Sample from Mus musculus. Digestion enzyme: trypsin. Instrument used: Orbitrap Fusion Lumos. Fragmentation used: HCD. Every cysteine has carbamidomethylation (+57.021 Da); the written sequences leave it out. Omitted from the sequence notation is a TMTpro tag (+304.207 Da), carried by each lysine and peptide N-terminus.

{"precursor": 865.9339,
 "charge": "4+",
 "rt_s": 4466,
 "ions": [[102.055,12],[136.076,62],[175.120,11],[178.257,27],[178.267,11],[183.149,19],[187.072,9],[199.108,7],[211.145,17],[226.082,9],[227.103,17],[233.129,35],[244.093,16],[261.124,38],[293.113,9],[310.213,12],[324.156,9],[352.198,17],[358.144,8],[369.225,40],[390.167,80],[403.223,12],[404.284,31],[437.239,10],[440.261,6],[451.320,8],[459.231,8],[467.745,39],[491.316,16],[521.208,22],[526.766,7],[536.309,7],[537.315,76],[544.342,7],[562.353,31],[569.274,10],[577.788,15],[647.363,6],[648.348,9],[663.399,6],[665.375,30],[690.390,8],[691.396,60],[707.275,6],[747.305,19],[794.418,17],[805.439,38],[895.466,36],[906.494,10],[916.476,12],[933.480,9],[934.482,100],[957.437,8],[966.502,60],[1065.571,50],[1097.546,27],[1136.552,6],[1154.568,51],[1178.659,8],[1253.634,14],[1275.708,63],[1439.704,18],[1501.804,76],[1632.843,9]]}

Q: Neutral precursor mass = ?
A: First m/z − 1.00728, then × 4: 3459.706 Da.

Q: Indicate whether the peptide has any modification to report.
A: No modification to report.

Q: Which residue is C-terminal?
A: R, that is, arginine.

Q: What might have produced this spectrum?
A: VSAENEYGVGEPYEMPEPIVATEQPAPPR (99%)

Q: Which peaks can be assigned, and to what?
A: y(1) (175.120) | y(3) (369.225) | y(4) (440.261) | y(5) (537.315) | y(6) (665.375) | y(7) (794.418) | y(8) (895.466) | y(9) (966.502) | y(10) (1065.571) | y(11) (1178.659) | y(12) (1275.708) | y(14) (1501.804) | y(15) (1632.843) | b(1) (404.284) | b(2) (491.316) | b(3) (562.353) | b(4) (691.396) | b(5) (805.439) | b(6) (934.482) | b(7) (1097.546) | b(8) (1154.568) | b(9) (1253.634) | b(11) (1439.704) | y(3)-NH3 (352.198) | y(6)-NH3 (648.348) | b(3)-H2O (544.342) | b(6)-H2O (916.476) | b(8)-H2O (1136.552) | a(4) (663.399) | internal-PI-CO (183.149) | internal-GE (187.072) | internal-EP-CO (199.108) | internal-PI (211.145) | internal-EN-H2O (226.082) | internal-EP (227.103) | internal-PY-CO (233.129) | internal-EN (244.093) | internal-PY (261.124) | internal-EY (293.113) | internal-PIV (310.213) | internal-PEP (324.156) | internal-EMP (358.144) | internal-EPY (390.167) | internal-PEPI (437.239) | internal-PYEM (521.208) | internal-PEPIV (536.309) | internal-PYEMPE (747.305) | imm E (102.055) | imm Y (136.076)

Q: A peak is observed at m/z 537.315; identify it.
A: The signal at m/z 537.315 corresponds to y(5), namely the last 5 residues (PAPPR), charge 1+.